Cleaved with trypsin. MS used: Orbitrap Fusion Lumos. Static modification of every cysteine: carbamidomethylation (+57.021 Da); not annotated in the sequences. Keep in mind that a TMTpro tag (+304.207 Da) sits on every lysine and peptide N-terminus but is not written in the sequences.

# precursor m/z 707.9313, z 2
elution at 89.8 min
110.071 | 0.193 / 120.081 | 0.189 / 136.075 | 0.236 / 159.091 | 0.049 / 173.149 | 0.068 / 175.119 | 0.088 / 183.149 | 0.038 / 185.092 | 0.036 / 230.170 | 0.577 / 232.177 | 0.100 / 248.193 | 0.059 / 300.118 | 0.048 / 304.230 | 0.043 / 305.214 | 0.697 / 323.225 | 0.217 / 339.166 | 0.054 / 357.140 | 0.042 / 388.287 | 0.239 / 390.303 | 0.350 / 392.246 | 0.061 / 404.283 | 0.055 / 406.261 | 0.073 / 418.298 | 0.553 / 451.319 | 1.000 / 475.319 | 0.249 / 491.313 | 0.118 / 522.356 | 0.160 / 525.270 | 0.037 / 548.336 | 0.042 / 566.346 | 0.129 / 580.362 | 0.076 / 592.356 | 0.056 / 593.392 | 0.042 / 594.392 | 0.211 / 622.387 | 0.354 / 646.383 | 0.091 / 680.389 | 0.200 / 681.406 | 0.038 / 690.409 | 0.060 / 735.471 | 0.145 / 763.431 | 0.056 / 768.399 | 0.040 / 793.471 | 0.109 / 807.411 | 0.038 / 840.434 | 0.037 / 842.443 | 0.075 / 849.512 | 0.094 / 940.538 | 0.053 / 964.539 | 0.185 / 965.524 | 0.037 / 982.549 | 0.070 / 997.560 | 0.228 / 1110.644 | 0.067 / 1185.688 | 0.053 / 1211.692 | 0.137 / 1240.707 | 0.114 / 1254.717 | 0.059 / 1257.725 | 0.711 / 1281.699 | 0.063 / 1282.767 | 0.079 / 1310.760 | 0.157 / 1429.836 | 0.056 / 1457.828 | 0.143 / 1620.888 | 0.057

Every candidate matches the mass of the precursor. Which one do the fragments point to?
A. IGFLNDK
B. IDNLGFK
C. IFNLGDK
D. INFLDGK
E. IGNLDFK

A = IGFLNDK. b and y ions matched to peaks: 12 for A, 4 for B, 6 for C, 4 for D and 6 for E.

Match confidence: 99%
Annotation: F immonium at 120.081, tag ion at 305.214, a1 at 390.303, b1 at 418.298, y1 at 451.319, b2 at 475.319, y2-H2O at 548.336, y2 at 566.346, a3 at 594.392, b3 at 622.387, y3 at 680.389, b4 at 735.471, y4 at 793.471, b5 at 849.512, y5 at 940.538, b6 at 964.539, y6 at 997.560